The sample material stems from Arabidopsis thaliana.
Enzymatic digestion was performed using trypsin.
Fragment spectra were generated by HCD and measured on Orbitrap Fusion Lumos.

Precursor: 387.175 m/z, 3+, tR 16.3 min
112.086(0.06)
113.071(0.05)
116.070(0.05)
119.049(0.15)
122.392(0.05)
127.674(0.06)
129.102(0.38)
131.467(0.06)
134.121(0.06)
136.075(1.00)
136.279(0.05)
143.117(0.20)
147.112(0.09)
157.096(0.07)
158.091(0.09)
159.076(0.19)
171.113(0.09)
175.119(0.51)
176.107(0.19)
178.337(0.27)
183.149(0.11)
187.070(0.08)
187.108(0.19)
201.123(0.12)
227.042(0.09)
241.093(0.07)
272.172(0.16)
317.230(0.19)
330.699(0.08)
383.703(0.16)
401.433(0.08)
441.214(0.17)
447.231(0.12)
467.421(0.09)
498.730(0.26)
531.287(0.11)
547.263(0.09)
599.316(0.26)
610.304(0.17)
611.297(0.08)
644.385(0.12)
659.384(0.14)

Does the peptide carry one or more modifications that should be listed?
No.

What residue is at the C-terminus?
Arginine (R).

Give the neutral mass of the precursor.
It comes to 1158.503 Da, via (m/z − 1.00728) × 3.

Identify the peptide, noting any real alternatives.
YDDRYGNTR [near certain]

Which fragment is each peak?
175.119: y1 +R | 447.231: y4 +GNT | 610.304: y5 +Y | 383.703: y6++ +R | 441.214: y7++ +D | 498.730: y8++ +D | 158.091: y1-NH3 | 112.086: imm. R-NH3 | 136.075: imm. Y

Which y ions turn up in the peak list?
y1, y4, y5, y6, y7 and y8.